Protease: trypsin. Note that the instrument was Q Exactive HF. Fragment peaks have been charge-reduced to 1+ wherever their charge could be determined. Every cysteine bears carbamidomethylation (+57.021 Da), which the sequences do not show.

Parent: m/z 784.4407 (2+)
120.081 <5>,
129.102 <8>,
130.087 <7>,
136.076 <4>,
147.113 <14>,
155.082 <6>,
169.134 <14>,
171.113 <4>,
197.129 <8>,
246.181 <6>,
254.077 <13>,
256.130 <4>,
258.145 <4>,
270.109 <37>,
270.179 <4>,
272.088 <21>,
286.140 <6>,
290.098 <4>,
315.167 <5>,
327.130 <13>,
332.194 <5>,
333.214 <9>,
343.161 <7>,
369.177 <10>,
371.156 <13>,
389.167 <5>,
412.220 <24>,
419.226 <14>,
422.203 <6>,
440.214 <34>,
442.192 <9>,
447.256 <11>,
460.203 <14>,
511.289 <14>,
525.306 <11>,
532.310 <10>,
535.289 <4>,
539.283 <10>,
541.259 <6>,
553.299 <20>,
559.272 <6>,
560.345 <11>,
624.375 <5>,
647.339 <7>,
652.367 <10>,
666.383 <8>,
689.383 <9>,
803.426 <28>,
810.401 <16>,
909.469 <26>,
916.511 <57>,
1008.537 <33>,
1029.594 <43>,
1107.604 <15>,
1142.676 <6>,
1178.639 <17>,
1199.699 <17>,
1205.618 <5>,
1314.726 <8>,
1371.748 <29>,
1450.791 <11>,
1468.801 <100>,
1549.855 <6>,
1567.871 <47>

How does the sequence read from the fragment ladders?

The 2+ precursor ion, m/z 784.4407, has neutral mass 1566.867 Da.

y series, C-terminal end first, starting from the mass of water plus a proton (19.018):
y1 147.113: +128.095 = K
y2 246.181: +99.068 = V
y3 333.214: +87.033 = S
y4 447.256: +114.042 = N
y5 560.345: +113.089 = L/I
y6 689.383: +129.038 = E
y7 803.426: +114.043 = N
y8 916.511: +113.085 = L/I
y9 1029.594: +113.083 = L/I
y10 1142.676: +113.082 = L/I
y11 1199.699: +57.023 = G
y12 1314.726: +115.027 = D
y13 1371.748: +57.022 = G
y14 1468.801: +97.053 = P
What remains between the final y ion and the whole peptide (MH+)? 99.07 = V

Take a proton (1.007) as the start and read the b series from the N-terminus:
b2 197.129: +196.122 = a gap consistent with P + V
b4 369.177: +172.048 = a gap consistent with D + G
b6 539.283: +170.106 = a gap consistent with A + V, or G + L/I
b7 652.367: +113.084 = L/I
b 1008.537: +356.170 = a gap that this step does not resolve

Match = VPGDGLILNELNSVK, mass (calc.) = 1566.862 Da. The steps do not tell L from I, so the letters chosen there are not shown by the ladders.

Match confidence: high
Marked peaks: 1468.801: y14; 916.511: y8; 1567.871: prec; 1029.594: y9; 270.109: internal PGD; 440.214: internal PGDGL; 1008.537: b10; 1371.748: y13; 803.426: y7; 553.299: internal PGDGLI; 1199.699: y11; 147.113: y1; 511.289: a6; 169.134: a2; 327.130: internal PGDG; 447.256: y4; 560.345: y5; 1450.791: y14-H2O; 652.367: b7; 539.283: b6; 369.177: b4; 333.214: y3; 689.383: y6; 197.129: b2; 129.102: y1-H2O; 1314.726: y12; 130.087: y1-NH3; 343.161: internal GDGL; 246.181: y2; 155.082: internal PG; 1142.676: y10; 286.140: internal DGL; 624.375: a7; 315.167: internal LNS; 171.113: internal GL